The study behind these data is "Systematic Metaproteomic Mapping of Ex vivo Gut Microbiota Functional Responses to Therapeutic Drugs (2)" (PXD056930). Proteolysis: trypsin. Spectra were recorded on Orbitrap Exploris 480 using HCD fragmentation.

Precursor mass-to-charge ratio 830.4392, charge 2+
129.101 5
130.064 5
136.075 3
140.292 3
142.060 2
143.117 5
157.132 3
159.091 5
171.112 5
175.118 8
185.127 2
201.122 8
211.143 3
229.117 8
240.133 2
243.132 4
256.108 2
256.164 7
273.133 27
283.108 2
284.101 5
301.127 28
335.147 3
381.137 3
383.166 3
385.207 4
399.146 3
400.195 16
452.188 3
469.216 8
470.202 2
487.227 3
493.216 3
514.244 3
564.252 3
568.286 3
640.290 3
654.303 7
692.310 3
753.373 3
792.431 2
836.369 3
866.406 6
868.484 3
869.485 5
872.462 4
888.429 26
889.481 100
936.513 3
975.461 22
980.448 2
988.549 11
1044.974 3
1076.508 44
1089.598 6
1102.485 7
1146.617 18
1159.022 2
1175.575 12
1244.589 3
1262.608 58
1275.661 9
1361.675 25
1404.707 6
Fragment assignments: 136.075 Y immonium; 175.118 y1; 256.164 b3; 385.207 b4; 514.244 b5; 654.303 b7-H2O; 753.373 b8-H2O; 792.431 y8; 872.462 y9-NH3; 889.481 y9; 988.549 y10; 1089.598 y11; 1146.617 y12; 1275.661 y13; 1404.707 y14
Peptide candidates:
  AAIEEGTVPGGGVAYIR [0.99]
PTMs: none | Chemical formula: C73H118N20O24 | Calculated mass: 1658.8628 Da | Precursor mass error: +0.6 ppm | Explained intensity: 32% | Bond coverage: 8 of 16 | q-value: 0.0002 | Measured neutral mass: 1658.864 Da | Order not fixed by the main ion series: A1-I3, G10-I16
Likely co-fragmented peptide: NWVSVTSPVQASAC(cam)R [z=2] - 301.127 b2; 335.147 y2; 400.195 b3; 487.227 b4; 493.216 y4; 564.252 y5; 692.310 y6; 888.429 y8; 975.461 y9; 1076.508 y10; 1175.575 y11; 1262.608 y12; 1361.675 y13